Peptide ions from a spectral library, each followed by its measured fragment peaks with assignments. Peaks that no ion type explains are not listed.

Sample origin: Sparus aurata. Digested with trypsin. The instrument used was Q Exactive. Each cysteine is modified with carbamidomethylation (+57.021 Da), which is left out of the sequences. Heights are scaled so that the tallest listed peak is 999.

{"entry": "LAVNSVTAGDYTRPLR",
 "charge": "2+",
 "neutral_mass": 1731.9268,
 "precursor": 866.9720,
 "m_z": [136.075, 157.133, 171.112, 175.118, 185.128, 201.122, 202.081, 230.112, 284.195, 301.149, 385.254, 467.259, 485.270, 566.327, 668.351, 725.372, 725.872, 774.905, 788.434, 805.462, 810.426, 857.965, 858.459, 903.466, 960.486, 977.513, 1031.522, 1048.551, 1132.565, 1149.589, 1231.636, 1318.670, 1348.676, 1432.713, 1530.817, 1558.819],
 "int": [282, 194, 158, 999, 689, 153, 227, 223, 279, 284, 561, 269, 316, 214, 234, 281, 307, 423, 197, 936, 201, 541, 936, 170, 486, 243, 196, 154, 738, 341, 155, 247, 357, 183, 171, 178],
 "label": ["imm(Y)", "a2", "internal AV", "y1", "b2", "internal VT", "internal NS", "internal TAG", "b3", "internal VNS", "y3", "b5-H2O", "b5", "b6-H2O", "y12 2+", "y13 2+", "y13 2+ iso1", "y14 2+", "y6-NH3", "y6", "y15 2+", "precursor-H2O 2+", "precursor-NH3 2+", "y7-NH3", "y8-NH3", "y8", "y9-NH3", "y9", "y10-NH3", "y10", "y11-NH3", "y12-NH3", "b13", "y13-NH3", "a15", "b15"]}
Estimated probability: 0.99